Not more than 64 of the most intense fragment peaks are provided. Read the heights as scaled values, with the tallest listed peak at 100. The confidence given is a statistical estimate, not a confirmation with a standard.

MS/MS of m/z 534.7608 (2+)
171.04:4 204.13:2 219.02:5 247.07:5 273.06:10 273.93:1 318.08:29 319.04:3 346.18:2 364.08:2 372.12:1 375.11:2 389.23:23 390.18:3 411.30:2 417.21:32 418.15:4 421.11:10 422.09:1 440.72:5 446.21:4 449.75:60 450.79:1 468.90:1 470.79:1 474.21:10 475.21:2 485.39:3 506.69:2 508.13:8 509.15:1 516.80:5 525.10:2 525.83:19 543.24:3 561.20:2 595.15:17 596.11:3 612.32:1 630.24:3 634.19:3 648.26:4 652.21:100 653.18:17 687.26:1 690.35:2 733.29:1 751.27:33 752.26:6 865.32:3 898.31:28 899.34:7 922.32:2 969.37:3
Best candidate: VAFVGSSGC(cam)GK
Posterior probability: 99%
Alternatives: none
Mods: carbamidomethylation on C9
Calculated mass: 1067.5070 Da
Precursor error: +0.1 ppm
Cleavages seen: 10 of 10
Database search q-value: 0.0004
Specificity: one end was not made by the enzyme
Interpreted peaks:
| m/z | ion |
|---|---|
| 364.08 | y_3 |
| 421.11 | y_4 |
| 508.13 | y_5 |
| 595.15 | y_6 |
| 652.21 | y_7 |
| 751.27 | y_8 |
| 898.31 | y_9 |
| 449.75 | y_9++ |
| 969.37 | y_10 |
| 485.39 | y_10++ |
| 171.04 | b_2 |
| 318.08 | b_3 |
| 417.21 | b_4 |
| 474.21 | b_5 |
| 561.20 | b_6 |
| 648.26 | b_7 |
| 865.32 | b_9 |
| 922.32 | b_10 |
| 634.19 | y_7-H2O |
| 440.72 | y_9-H2O++ |
| 543.24 | b_6-H2O |
| 630.24 | b_7-H2O |
| 389.23 | a_4 |
| 446.21 | a_5 |
| 525.83 | precursor-H2O++ |
| 418.15 | b_4 isotope |
| 422.09 | y_4 isotope |
| 475.21 | b_5 isotope |
| 509.15 | y_5 isotope |
| 596.11 | y_6 isotope |
| 653.18 | y_7 isotope |
| 752.26 | y_8 isotope |
| 899.34 | y_9 isotope |

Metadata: Precursors were fragmented using CID; instrument: Orbitrap Fusion ETD. Expect fragment mass errors of up to 0.5 m/z. Sample: chemically synthesised peptides.